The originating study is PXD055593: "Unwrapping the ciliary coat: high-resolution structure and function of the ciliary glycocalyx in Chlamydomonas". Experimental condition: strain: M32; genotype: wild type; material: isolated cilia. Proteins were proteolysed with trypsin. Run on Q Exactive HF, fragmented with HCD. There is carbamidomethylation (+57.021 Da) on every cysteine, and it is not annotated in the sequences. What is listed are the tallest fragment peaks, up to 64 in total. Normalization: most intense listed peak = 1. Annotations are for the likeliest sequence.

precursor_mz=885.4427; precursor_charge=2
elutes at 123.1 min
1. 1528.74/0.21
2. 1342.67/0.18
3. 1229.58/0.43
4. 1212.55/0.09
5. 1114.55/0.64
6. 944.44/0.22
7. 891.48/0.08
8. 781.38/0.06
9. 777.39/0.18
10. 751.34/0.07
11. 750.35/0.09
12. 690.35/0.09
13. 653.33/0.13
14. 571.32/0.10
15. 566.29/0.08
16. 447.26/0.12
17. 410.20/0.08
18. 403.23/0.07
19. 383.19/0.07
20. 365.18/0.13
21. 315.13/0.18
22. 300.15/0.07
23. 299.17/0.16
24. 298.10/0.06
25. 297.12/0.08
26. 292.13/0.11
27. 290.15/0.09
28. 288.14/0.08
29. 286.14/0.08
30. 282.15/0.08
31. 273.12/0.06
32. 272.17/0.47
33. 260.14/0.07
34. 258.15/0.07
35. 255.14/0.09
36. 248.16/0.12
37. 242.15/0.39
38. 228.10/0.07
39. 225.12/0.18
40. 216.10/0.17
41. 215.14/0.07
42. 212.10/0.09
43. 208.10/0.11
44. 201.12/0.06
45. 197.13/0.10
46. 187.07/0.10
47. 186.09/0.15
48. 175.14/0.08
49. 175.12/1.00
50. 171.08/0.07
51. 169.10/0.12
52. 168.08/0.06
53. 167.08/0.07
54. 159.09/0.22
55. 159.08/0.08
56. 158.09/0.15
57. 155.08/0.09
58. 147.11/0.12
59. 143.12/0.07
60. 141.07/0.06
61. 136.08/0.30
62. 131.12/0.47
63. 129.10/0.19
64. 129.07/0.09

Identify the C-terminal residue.
Arginine, symbol R.

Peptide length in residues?
Peptide length = 15 residues.

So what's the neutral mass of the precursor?
A neutral mass of 1768.871 Da follows from (m/z − 1.00728) × 2.

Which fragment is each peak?
y1 +R 175.12 | y2 +D 290.15 | y3 +L 403.23 | y4 +Y 566.29 | y5 +S 653.33 | y6 +Q 781.38 | y7 +Y 944.44 | y9 +GL 1114.55 | y10 +N(deam) 1229.58 | y11 +L 1342.67 | y13 +GE 1528.74 | b2 +LQ 242.15 | b3 +G 299.17 | y1-NH3 158.09 | y2-NH3 273.12 | y10-NH3 1212.55 | b2-NH3 225.12 | b3-NH3 282.15 | b4-H2O 410.20 | GE-CO internal 159.08 | QG internal 186.09 | GE internal 187.07 | QS internal 216.10 | LN(deam)G internal 286.14 | YQ internal 292.13 | QGE-H2O internal 297.12 | GEL internal 300.15 | QGE internal 315.13 | Y immonium 136.08

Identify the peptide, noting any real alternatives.
LQGELN(deam)GLYQSYLDR
ID confidence: 0.99

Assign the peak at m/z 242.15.
Peak m/z 242.15 -> b2: the first 2 residues (LQ), charge 1+.

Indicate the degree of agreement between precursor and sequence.
Compared with the calculated m/z (885.4389), the error amounts to +4.3 ppm.

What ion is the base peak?
At m/z 175.12 the ion is y1, which denotes the last residue (R), charge 1+.